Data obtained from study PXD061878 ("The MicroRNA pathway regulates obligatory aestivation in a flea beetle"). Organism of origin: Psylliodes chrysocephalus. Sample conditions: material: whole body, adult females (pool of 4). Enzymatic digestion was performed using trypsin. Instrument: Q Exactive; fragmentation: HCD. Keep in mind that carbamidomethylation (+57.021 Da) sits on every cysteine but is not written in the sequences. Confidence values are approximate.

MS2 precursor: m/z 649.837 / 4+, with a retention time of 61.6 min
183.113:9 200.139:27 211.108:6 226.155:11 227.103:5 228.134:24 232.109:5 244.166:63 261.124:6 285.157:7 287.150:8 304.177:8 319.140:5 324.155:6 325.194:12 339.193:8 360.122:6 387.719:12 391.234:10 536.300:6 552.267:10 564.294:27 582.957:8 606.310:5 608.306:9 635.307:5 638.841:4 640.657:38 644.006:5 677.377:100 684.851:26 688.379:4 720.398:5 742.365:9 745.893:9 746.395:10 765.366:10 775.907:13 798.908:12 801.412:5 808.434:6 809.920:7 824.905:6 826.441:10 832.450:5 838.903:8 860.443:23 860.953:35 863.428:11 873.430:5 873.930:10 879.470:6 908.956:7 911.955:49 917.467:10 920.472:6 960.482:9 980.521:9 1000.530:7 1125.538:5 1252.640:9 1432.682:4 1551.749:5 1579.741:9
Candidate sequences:
1) FRPYLPPEIDFRPETSPYFPK (0.99)
Molecular formula: C126H178N28O32
Bond coverage: 10 of 20
Source protein: Obscurin (PSYICH_LOCUS8494, A0A9P0GFX6)
Organism: Psylliodes chrysocephalus
Neutral mass: 2595.319 Da
Explained peaks: 677.377 -> b5, 244.166 -> y2, 911.955 -> y15++, 640.657 -> y16+++, 564.294 -> b4, 684.851 -> y11++, 387.719 -> b6++, 798.908 -> y13++, 226.155 -> y2-H2O, 863.428 -> y14++, 391.234 -> y3, 552.267 -> PPEID internal, 960.482 -> y16++, 742.365 -> y12++, 608.306 -> y15+++, 287.150 -> b2-NH3, 339.193 -> b5++, 304.177 -> b2, 1000.530 -> b8, 536.300 -> a4, 324.155 -> PPE internal, 261.124 -> PY internal, 606.310 -> b10-NH3++, 227.103 -> PE internal